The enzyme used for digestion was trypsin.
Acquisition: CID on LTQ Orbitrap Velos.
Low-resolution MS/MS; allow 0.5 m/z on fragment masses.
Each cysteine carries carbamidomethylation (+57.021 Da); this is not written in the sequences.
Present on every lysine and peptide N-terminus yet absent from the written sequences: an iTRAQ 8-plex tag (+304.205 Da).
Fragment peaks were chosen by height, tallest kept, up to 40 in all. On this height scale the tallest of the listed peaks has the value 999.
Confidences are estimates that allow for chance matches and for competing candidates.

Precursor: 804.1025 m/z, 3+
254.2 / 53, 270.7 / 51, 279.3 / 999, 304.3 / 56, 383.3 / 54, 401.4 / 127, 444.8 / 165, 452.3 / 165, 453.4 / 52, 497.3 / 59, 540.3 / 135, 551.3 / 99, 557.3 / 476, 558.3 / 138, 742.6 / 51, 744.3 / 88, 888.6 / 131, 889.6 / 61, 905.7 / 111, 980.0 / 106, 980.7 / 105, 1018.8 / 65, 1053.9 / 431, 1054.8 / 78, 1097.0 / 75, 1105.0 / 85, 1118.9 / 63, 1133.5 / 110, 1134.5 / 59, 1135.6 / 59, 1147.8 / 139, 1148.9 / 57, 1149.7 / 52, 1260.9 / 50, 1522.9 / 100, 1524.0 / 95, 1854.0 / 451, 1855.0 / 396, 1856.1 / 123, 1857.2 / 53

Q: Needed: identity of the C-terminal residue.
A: R = arginine.

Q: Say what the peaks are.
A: y4^2+ = 279.3, y2 = 304.3, y6^2+ = 401.4, y7^2+ = 444.8, b1 = 452.3, b1 isotope = 453.4, y4-NH3 or y13^3+ = 540.3, b2 = 551.3, y4 = 557.3, y4 isotope = 558.3, y12-H2O^2+ = 744.3, b5-NH3 or y7 = 888.6, b5 = 905.7, y16^2+ = 980.0, b6 = 1018.8, b15^2+ = 1053.9, b16^2+ = 1118.9, y9-NH3 = 1133.5, y9-NH3 isotope = 1134.5, b7 = 1147.8, b7 isotope = 1148.9, b8 = 1260.9, b10 = 1522.9, b10 isotope = 1524.0, b13 = 1854.0, b13 isotope = 1855.0

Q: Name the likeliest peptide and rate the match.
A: FVLQLLELFDSEDPRER
Certainty: 0.99
Lower-ranked matches: none close

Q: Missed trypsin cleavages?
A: Yes: after R15 (1 in all).

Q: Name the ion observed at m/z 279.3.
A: The ion at m/z 279.3 is y4^2+, corresponding to the last 4 residues (PRER), charge 2+.

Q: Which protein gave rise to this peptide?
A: Serine/threonine-protein phosphatase 2A 56 kDa regulatory subunit (Ppp2r5c, A0A8I6A0C3, Rattus norvegicus), residues 163 to 179 (not unique: other genes encoding it, 1).

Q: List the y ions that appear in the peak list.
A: y2, y4, y6, y7 and y16.